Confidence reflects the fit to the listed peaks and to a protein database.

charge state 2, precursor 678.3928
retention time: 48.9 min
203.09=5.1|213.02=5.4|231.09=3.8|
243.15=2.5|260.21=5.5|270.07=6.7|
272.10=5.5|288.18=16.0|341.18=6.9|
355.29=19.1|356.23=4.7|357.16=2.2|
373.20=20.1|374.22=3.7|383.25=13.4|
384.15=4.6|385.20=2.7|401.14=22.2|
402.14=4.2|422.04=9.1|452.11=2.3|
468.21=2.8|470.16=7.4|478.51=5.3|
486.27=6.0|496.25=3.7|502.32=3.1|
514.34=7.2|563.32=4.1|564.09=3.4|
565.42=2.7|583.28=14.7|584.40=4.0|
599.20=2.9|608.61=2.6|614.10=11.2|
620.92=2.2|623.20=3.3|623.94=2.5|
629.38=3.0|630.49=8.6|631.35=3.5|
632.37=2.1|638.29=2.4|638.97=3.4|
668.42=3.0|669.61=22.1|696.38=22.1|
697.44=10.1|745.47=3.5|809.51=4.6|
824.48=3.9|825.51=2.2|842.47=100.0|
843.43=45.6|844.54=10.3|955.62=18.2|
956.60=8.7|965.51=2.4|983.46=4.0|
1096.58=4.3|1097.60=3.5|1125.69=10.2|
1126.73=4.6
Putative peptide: ETGLIPDKEILK
Confidence: 99%
Mods: none
Formula: C61H106N14O20
Mass error: +0.2 ppm
Cleavages seen: 10 of 11
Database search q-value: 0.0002
Precursor neutral mass: 1354.771 Da
Termini: one end was not made by the enzyme
Order taken from the database: L11-K12
Peak annotations: 502.32 y4, 630.49 y5, 745.47 y6, 842.47 y7, 422.04 y7++, 955.62 y8, 1125.69 y10, 563.32 y10++, 614.10 y11++, 231.09 b2, 288.18 b3, 401.14 b4, 514.34 b5, 983.46 b9, 1096.58 b10, 243.15 y2-NH3, 355.29 y3-H2O, 824.48 y7-H2O, 213.02 b2-H2O, 270.07 b3-H2O, 383.25 b4-H2O, 496.25 b5-H2O, 965.51 b9-H2O, 203.09 a2, 486.27 a5, 583.28 a6, 373.20 y3 or a4, 669.61 parent-H2O++, 402.14 b4 M+1, 631.35 y5 M+1, 843.43 y7 M+1, 956.60 y8 M+1, 1097.60 b10 M+1, 1126.73 y10 M+1

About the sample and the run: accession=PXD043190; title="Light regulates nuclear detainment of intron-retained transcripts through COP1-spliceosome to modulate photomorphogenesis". Sample origin: Arabidopsis thaliana. Sample conditions: genotype: DCS6 overexpression (YFP tag); treatment: immunoprecipitation bait DCS6 (YFP tag). Proteolytic enzyme: trypsin. Fragmentation by HCD; spectra measured on Orbitrap Fusion. Expect fragment mass errors of up to 0.5 m/z.